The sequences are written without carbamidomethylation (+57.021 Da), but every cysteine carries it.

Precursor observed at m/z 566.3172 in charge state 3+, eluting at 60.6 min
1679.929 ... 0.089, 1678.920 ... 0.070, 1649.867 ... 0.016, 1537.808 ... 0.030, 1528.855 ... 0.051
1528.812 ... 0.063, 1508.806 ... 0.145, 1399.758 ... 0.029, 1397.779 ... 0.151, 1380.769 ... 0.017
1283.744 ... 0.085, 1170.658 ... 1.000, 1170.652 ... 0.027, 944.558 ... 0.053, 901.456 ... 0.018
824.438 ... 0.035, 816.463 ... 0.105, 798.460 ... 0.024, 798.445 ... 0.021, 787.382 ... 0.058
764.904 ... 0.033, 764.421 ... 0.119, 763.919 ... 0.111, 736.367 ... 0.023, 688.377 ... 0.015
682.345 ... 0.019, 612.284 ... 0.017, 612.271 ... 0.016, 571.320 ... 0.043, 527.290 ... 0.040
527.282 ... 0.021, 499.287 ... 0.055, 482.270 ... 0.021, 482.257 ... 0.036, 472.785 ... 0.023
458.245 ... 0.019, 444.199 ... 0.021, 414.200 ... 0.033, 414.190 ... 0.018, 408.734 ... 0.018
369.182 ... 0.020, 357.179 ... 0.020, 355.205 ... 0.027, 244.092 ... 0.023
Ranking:
1. GLENIPEKPCVILSK [90%]
Mods: only the fixed ones | Theoretical neutral mass: 1695.9229 Da | Precursor error: +4.0 ppm | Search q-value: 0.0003 | Measured neutral mass: 1695.930 Da | Residues whose order the peaks leave open: G1-L2, P6-E7, P9-K15
Annotated peaks:
244.092,internal-EN
357.179,internal-LEN
408.734,y7^2
414.200,b4
472.785,y8^2
499.287,a5
527.282,b5
612.284,internal-PEKPC
763.919,y13^2
764.421,y13^2 M+1
798.460,y7-H2O
816.463,y7
944.558,y8
1170.658,y10
1283.744,y11
1380.769,y12-NH3
1397.779,y12
1508.806,y13-H2O

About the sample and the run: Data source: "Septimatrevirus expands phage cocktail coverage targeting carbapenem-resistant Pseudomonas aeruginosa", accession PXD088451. The proteins underwent trypsin digestion. The measurements were made on timsTOF HT.